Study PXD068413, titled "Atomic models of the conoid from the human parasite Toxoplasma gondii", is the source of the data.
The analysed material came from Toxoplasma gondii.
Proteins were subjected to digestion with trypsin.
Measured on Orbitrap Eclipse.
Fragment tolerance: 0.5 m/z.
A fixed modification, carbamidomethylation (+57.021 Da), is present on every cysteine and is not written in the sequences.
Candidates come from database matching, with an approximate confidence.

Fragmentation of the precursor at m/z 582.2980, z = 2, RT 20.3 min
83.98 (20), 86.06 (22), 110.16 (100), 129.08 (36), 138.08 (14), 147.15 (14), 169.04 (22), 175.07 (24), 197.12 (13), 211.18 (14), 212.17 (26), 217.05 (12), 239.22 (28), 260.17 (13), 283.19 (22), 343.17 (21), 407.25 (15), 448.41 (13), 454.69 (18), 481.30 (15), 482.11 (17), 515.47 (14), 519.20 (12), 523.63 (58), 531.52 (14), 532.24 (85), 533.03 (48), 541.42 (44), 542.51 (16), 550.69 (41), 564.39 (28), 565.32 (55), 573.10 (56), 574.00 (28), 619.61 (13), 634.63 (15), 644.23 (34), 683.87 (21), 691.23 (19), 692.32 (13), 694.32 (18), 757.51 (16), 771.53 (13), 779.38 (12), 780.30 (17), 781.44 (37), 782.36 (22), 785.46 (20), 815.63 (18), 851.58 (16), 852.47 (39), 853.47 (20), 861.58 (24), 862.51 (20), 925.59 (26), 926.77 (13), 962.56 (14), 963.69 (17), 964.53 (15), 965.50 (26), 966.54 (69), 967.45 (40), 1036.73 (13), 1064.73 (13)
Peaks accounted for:
147.15	y(1)
260.17	y(2)
407.25	y(3)
925.59	y(7)
239.22	b(2)
481.30	b(4)
644.23	b(5)
757.51	b(6)
129.08	y(1)-H2O
211.18	a(2)
573.10	precursor-H2O++
86.06	immonium L/I
926.77	y(7) iso1
Peptide matches:
1) HTNQYLM(ox)LK 0.99
Modifications: oxidation on M7; Error: +0.8 ppm; Explained intensity: 18%; Cleavages seen: 6 of 8; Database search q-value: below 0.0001; Organism: Toxoplasma gondii; Neutral mass: 1162.581 Da; Order not fixed by the main ion series: H1-T2, N3-Q4